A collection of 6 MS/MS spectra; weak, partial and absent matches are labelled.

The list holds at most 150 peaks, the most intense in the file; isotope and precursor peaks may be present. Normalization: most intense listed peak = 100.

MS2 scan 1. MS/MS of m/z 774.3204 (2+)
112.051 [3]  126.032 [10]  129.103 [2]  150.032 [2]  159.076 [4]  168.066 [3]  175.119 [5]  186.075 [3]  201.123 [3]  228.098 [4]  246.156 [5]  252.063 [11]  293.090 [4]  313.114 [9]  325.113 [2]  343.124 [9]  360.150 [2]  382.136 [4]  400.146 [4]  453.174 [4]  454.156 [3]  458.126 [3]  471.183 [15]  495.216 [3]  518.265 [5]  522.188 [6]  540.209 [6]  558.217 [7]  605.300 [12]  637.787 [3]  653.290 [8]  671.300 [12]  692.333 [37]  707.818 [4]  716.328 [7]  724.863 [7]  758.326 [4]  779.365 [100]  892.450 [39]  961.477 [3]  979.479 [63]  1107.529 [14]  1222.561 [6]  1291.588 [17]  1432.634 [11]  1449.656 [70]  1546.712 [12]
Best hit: SAS(ph)DQSLSSSNSAAR
Posterior probability: 95%
Modified residues: phosphorylation on S3 | Formula: C55H95N20O30P | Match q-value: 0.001 | Organism: Exaiptasia diaphana
Interpreted peaks: 175.119 is y1 | 246.156 is y2 | 518.265 is y5 | 605.300 is y6 | 692.333 is y7 | 779.365 is y8 | 892.450 is y9 | 979.479 is y10 | 1107.529 is y11 | 1222.561 is y12 | 159.076 is b2 | 961.477 is y10-H2O | 1291.588 is y13-H3PO4 | 228.098 is b3-H3PO4 | 343.124 is b4-H3PO4 | 471.183 is b5-H3PO4 | 558.217 is b6-H3PO4 | 671.300 is b7-H3PO4 | 758.326 is b8-H3PO4 | 201.123 is int SL | 360.150 is int SNSA

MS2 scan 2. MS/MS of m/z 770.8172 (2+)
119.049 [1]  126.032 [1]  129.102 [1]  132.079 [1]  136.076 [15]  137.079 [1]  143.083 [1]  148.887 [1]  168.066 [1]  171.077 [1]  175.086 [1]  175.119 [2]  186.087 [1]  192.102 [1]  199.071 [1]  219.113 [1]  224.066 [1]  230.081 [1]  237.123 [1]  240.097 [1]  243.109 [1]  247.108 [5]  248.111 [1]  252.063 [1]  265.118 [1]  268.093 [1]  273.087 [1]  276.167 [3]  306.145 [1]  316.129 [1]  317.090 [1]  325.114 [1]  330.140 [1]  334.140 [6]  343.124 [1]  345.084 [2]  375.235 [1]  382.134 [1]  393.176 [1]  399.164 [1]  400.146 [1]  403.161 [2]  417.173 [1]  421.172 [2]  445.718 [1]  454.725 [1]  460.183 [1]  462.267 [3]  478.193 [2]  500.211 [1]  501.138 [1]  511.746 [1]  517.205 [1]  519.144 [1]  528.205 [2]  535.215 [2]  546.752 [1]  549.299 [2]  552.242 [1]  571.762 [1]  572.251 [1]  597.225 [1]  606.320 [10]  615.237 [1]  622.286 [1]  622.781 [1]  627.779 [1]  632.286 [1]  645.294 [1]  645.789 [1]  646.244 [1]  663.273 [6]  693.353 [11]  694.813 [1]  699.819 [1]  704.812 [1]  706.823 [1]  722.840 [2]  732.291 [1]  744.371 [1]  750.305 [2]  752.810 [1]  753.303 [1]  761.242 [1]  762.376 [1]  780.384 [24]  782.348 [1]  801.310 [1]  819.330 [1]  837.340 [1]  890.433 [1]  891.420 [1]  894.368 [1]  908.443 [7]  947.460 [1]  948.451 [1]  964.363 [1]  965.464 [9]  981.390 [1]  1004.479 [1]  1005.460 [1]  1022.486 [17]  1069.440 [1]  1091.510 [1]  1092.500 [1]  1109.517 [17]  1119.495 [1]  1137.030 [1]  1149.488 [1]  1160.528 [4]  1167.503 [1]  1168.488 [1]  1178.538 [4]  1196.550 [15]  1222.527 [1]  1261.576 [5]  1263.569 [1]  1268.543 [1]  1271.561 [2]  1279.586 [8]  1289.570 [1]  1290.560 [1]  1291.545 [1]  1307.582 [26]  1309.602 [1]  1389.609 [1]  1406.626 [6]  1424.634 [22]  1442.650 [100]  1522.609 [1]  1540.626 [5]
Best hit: YT(ph)SSGGQSSGSSVTR
Posterior probability: 70%
Close rivals: YTS(ph)SGGQSSGSSVTR (prob. 25%)
Localization is not certain.
Organism: Exaiptasia diaphana
Interpreted peaks under the best match: 175.119 is y1 | 276.167 is y2 | 375.235 is y3 | 462.267 is y4 | 549.299 is y5 | 606.320 is y6 | 693.353 is y7 | 780.384 is y8 | 908.443 is y9 | 454.725 is y9 2+ | 965.464 is y10 | 1022.486 is y11 | 511.746 is y11 2+ | 1109.517 is y12 | 1196.550 is y13 | 345.084 is b2 | 519.144 is b4 | 762.376 is y8-H2O | 890.433 is y9-H2O | 891.420 is y9-NH3 | 445.718 is y9-H2O 2+ | 947.460 is y10-H2O | 1004.479 is y11-H2O | 1005.460 is y11-NH3 | 1091.510 is y12-H2O | 1092.500 is y12-NH3 | 546.752 is y12-NH3 2+ | 1178.538 is y13-H2O | 1279.586 is y14-H3PO4 | 247.108 is b2-H3PO4 | 334.140 is b3-H3PO4 | 421.172 is b4-H3PO4 | 501.138 is b4-H2O | 478.193 is b5-H3PO4 | 535.215 is b6-H3PO4 | 663.273 is b7-H3PO4 | 750.305 is b8-H3PO4 | 837.340 is b9-H3PO4 | 981.390 is b11-H3PO4 | 1268.543 is b14-H3PO4 | 317.090 is a2 | 1540.626 is precursor | 186.087 is int GQ | 243.109 is int GGQ | 330.140 is int SGGQ | 136.076 is imm Y | 137.079 is imm Y iso1 | 248.111 is b2-H3PO4 iso1

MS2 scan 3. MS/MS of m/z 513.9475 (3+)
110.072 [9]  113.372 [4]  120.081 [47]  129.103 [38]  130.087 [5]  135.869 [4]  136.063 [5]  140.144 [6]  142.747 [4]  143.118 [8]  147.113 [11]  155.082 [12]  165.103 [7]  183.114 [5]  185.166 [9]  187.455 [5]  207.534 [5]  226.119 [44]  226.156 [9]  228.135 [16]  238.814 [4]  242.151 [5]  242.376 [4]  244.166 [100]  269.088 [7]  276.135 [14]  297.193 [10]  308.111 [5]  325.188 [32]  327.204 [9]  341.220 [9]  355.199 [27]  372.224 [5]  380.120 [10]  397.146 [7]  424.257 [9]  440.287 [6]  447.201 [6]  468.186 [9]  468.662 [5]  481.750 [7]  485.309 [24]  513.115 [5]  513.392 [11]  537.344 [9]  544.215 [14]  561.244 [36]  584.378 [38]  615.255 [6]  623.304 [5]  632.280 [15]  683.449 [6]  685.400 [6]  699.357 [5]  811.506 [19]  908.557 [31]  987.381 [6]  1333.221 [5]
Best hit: FQGNNAPGAVVLQPK
Posterior probability: 99%
Modified residues: none | Formula: C69H110N20O20 | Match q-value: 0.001
Interpreted peaks: 147.113 is y1 | 244.166 is y2 | 372.224 is y3 | 485.309 is y4 | 584.378 is y5 | 683.449 is y6 | 811.506 is y8 | 908.557 is y9 | 276.135 is b2 | 447.201 is b4 | 561.244 is b5 | 632.280 is b6 | 129.103 is y1-H2O | 130.087 is y1-NH3 | 226.156 is y2-H2O | 355.199 is y3-NH3 | 544.215 is b5-NH3 | 615.255 is b6-NH3 | 155.082 is int PG | 226.119 is int QP | 228.135 is int GAV | 242.151 is int LQ | 325.188 is int PGAV | 327.204 is int GAVV | 341.220 is int VLQ | 424.257 is int PGAVV | 440.287 is int VVLQ | 537.344 is int PGAVVL | 120.081 is imm F

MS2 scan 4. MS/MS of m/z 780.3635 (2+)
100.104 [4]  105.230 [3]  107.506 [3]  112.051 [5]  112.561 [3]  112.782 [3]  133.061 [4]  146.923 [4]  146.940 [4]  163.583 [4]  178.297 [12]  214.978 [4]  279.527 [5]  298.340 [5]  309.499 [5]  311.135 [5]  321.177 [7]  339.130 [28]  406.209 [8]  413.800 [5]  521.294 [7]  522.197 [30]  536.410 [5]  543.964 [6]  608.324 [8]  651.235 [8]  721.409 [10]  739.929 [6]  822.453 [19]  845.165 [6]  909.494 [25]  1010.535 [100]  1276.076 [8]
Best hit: (pyro)-QTS(ph)GITSTLSSLSSK
Posterior probability: 70%
Close rivals: (pyro)-QT(ph)SGITSTLSSLSSK (prob. 25%)
Localization is not certain.
Organism: Exaiptasia diaphana
Interpreted peaks under the best match: 321.177 is y3 | 521.294 is y5 | 608.324 is y6 | 721.409 is y7 | 822.453 is y8 | 909.494 is y9 | 1010.535 is y10 | 651.235 is b6 | 339.130 is b4-H3PO4

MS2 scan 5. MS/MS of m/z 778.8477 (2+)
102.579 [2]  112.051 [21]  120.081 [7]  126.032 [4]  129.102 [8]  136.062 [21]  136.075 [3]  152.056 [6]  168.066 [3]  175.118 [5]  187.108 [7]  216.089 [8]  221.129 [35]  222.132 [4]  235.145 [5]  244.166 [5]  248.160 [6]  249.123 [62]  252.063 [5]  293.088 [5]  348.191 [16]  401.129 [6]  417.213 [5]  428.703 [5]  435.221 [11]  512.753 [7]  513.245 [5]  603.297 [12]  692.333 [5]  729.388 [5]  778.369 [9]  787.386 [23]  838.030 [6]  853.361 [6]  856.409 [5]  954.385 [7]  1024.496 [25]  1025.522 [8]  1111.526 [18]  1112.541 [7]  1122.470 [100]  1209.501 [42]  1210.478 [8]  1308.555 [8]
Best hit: TFVSPAS(ph)PSPEETK
Posterior probability: 98%
Modified residues: phosphorylation on S7 | Formula: C65H102N15O27P | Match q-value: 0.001 | Organism: Exaiptasia diaphana
Interpreted peaks: 248.160 is y2 | 787.386 is y7 | 1122.470 is y10 | 1209.501 is y11 | 1308.555 is y12 | 249.123 is b2 | 348.191 is b3 | 435.221 is b4 | 954.385 is b9 | 129.102 is y1-H2O | 428.703 is y8-H3PO4 2+ | 1024.496 is y10-H3PO4 | 512.753 is y10-H3PO4 2+ | 1111.526 is y11-H3PO4 | 417.213 is b4-H2O | 856.409 is b9-H3PO4 | 221.129 is a2 | 187.108 is int VS | 120.081 is imm F | 222.132 is a2 iso1 | 1112.541 is y11-H3PO4 iso1

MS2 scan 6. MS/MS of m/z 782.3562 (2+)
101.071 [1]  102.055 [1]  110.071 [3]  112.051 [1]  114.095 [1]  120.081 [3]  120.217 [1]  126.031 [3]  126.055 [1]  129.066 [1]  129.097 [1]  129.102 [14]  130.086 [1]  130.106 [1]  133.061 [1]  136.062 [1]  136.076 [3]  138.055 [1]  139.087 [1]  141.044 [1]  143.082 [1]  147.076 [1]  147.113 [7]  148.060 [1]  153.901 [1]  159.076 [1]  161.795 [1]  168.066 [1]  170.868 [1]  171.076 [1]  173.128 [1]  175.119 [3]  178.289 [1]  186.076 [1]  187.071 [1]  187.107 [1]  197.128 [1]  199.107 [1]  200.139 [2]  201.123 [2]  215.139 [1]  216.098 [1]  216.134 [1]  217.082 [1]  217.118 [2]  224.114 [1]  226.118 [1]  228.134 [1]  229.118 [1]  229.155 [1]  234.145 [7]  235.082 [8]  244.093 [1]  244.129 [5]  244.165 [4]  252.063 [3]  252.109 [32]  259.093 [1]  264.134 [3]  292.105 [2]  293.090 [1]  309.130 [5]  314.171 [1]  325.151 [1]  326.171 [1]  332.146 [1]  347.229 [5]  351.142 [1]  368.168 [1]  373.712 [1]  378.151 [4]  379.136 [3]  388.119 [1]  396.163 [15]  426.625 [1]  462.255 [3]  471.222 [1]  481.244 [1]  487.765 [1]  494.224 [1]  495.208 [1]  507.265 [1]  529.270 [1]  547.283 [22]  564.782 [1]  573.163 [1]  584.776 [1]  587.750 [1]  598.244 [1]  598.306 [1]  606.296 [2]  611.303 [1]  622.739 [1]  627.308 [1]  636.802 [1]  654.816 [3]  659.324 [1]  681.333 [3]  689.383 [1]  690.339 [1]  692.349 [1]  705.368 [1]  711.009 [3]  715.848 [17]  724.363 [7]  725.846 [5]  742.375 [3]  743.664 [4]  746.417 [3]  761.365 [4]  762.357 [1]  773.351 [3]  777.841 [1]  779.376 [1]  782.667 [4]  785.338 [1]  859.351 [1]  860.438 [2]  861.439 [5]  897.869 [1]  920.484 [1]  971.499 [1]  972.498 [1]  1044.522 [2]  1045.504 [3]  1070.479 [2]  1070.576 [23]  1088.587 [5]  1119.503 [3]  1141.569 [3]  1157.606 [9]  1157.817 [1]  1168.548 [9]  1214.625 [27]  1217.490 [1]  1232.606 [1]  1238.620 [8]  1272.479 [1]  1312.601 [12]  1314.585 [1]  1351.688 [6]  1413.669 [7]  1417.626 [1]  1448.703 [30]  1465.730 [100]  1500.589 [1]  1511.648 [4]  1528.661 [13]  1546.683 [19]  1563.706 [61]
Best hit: NHGSPLVS(ph)TEDLSK
Posterior probability: 95%
Modified residues: phosphorylation on S8 | Formula: C62H103N18O27P | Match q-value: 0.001 | Organism: Exaiptasia diaphana
Interpreted peaks: 147.113 is y1 | 234.145 is y2 | 347.229 is y3 | 462.255 is y4 | 692.349 is y6 | 859.351 is y7 | 1168.548 is y10 | 584.776 is y10 2+ | 1312.601 is y12 | 252.109 is b2 | 309.130 is b3 | 396.163 is b4 | 606.296 is b6 | 705.368 is b7 | 1217.490 is b11 | 129.102 is y1-H2O | 130.086 is y1-NH3 | 216.134 is y2-H2O | 217.118 is y2-NH3 | 761.365 is y7-H3PO4 | 860.438 is y8-H3PO4 | 1070.576 is y10-H3PO4 | 1157.606 is y11-H3PO4 | 1214.625 is y12-H3PO4 | 1351.688 is y13-H3PO4 | 235.082 is b2-NH3 | 292.105 is b3-NH3 | 378.151 is b4-H2O | 379.136 is b4-NH3 | 1119.503 is b11-H3PO4 | 224.114 is a2 | 368.168 is a4 | 773.351 is precursor-H2O 2+ | 1563.706 is precursor | 102.055 is imm E | 110.071 is imm H | 130.106 is y1-H2O iso1 | 762.357 is y7-H3PO4 iso1

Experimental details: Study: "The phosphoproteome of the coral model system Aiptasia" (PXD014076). The sample was taken from Exaiptasia diaphana. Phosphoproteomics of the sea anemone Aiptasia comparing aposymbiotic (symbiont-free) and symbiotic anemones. Recorded for this sample: material: whole anemones; extract: TiO2 phosphopeptide enrichment after high pH fractionation. The protease used was trypsin. Multiply charged fragments may be listed at their singly charged m/z, since the data were charge-deconvoluted.